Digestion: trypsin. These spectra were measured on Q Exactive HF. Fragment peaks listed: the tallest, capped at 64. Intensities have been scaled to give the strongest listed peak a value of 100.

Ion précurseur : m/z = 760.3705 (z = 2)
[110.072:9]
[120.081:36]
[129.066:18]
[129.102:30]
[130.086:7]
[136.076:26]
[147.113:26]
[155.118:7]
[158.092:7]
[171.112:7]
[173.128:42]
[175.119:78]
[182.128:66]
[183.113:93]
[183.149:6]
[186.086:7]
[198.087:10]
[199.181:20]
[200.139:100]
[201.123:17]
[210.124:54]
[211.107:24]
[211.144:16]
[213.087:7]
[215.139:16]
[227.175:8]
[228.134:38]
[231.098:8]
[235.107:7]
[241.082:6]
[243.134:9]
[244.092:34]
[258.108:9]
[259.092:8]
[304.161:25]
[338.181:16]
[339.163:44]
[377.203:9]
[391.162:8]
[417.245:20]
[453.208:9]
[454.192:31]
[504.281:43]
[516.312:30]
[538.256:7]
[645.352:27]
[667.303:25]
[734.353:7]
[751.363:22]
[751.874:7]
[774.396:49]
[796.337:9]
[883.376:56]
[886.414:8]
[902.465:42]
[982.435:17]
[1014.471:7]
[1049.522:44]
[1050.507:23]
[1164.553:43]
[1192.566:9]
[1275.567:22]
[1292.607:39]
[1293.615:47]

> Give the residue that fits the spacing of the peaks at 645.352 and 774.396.
Observed difference: 129.044. Matching residue: glutamate (E). Residue mass: 129.043.

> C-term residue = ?
Arginine (R).

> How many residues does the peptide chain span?
Residues: 12.

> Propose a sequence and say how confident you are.
1) QVQDFQEEVLER: high, 99%

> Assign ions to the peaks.
200.139 a2+, 175.119 y1+, 210.124 b2-H2O+, 774.396 y6+, 1293.615 y10+ 13C, 339.163 b3-NH3+, 1049.522 y8+, 1164.553 y9+, 902.465 y7+, 1292.607 y10+, 228.134 b2+, 120.081 F immonium, 244.092 int(QD), 454.192 b4-NH3+, 516.312 y4+, 645.352 y5+, 304.161 y2+, 211.107 b2-NH3+, 751.363 parent-H2O++, 417.245 y3+, 338.181 b3-H2O+, 215.139 int(LE-CO), 453.208 b4-H2O+, 258.108 int(QE), 243.134 int(LE), 391.162 int(QDF), 259.092 int(EE), 231.098 int(EE-CO), 158.092 y1-NH3+, 241.082 int(EE-H2O)

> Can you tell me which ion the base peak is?
m/z 200.139 is labelled a2+, which refers to the first 2 residues (QV), charge 1+, minus CO.

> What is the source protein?
Uncharacterized protein (LOC100800588, K7KDF4), residues 114 to 125; it is shared, with other genes numbering 1.

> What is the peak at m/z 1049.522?
What appears at m/z 1049.522 is y8+, namely the last 8 residues (FQEEVLER), charge 1+.

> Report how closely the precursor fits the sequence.
Taking 760.3730 as the calculated m/z, the error equals -3.3 ppm.